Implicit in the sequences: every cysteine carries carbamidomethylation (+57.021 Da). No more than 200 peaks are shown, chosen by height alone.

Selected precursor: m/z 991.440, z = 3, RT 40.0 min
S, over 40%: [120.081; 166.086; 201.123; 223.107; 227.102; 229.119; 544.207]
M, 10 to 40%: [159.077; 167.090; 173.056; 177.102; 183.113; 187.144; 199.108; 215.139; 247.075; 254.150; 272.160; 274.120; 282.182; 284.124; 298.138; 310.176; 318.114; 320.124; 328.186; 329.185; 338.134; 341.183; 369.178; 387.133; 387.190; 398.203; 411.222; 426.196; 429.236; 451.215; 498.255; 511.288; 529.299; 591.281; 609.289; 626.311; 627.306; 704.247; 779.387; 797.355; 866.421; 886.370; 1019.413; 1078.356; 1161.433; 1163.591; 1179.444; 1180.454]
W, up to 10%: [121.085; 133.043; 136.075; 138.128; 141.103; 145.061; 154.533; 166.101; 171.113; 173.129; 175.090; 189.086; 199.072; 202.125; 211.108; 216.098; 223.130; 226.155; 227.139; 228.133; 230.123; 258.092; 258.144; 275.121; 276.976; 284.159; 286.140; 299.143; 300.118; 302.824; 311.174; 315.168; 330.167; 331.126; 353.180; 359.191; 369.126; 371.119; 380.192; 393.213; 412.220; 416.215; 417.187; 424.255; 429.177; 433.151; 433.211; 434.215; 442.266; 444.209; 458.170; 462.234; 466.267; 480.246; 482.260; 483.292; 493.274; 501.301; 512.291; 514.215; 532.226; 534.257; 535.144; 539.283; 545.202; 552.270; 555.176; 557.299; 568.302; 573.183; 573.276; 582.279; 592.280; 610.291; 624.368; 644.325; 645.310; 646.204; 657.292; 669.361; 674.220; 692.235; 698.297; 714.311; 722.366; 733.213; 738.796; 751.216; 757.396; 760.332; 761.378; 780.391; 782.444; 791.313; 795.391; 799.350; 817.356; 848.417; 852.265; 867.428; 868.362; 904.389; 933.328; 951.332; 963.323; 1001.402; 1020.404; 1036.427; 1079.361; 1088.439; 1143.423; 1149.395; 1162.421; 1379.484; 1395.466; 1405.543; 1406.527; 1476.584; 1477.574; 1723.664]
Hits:
1) EVVTSEDGSDCPEAMDLGTLSGIGTLDGF - secure
PTMs: only the fixed ones; Molecular formula: C123H194N30O51S2; Monoisotopic mass: 2971.2951 Da; Share of listed intensity explained: 63%; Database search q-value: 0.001; Source protein: Fibrinogen alpha chain (FGA, P02671); Observed mass: 2971.298 Da; Cleavage: one end was not made by the enzyme; Order not shown by the fragments: E1-V2, S5-E6, P12-E13, M15-L20
Assigned peaks: y1 at 166.086; y2 at 223.107; y3 at 338.134; y4 at 451.215; y5 at 552.270; y6 at 609.289; y7 at 722.366; y8 at 779.387; y9 at 866.421; b2 at 229.119; b3 at 328.186; b4 at 429.236; b6 at 645.310; b7 at 760.332; b8 at 817.356; b9 at 904.389; b10 at 1019.413; b11 at 1179.444; b13 at 1405.543; b14 at 1476.584; y3-H2O at 320.124; y4-H2O at 433.211; y5-H2O at 534.257; y6-H2O at 591.281; y8-H2O at 761.378; y9-H2O at 848.417; b2-H2O at 211.108; b3-H2O at 310.176; b4-H2O at 411.222; b5-H2O at 498.255; b6-H2O at 627.306; b8-H2O at 799.350; b9-H2O at 886.370; b10-H2O at 1001.402; b11-H2O at 1161.433; a2 at 201.123; internal GS at 145.061; internal GT at 159.077; internal LG at 171.113; internal DG at 173.056; internal TL-CO at 187.144; internal TS at 189.086; internal PE-CO at 199.108; internal TL at 215.139; internal PE at 227.102; internal GIG at 228.133; internal MD at 247.075; internal LGT-H2O at 254.150; internal CP at 258.092; internal LSG at 258.144; internal LGT at 272.160; internal DLG at 286.140; internal PEA at 298.138; internal SGIG at 315.168; internal AMD at 318.114; internal TLD at 330.167; internal GTLS at 359.191; internal CPE at 387.133; internal DLGT at 387.190; internal PEAM at 429.177; internal CPEA at 458.170; internal PEAMD at 544.207; internal PEAMDL at 657.292; imm(F) at 120.081; imm(C(cam)) at 133.043; imm(F) 13C at 121.085; y1 13C at 167.090; a2 13C at 202.125; b2 13C at 230.123; internal PEA 13C at 299.143; y4-H2O 13C at 434.215; y6-H2O 13C at 592.280; y6 13C at 610.291; y8 13C at 780.391; y9 13C at 867.428; b11 13C at 1180.454

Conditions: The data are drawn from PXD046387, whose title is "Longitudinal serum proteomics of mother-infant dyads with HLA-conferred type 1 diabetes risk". The sample comes from Homo sapiens. Recorded for this sample: material: cord blood serum; clinical group: HLA-conferred type 1 diabetes risk; time: birth. Proteins were cut into peptides with trypsin. Measured on Q Exactive HF (HCD).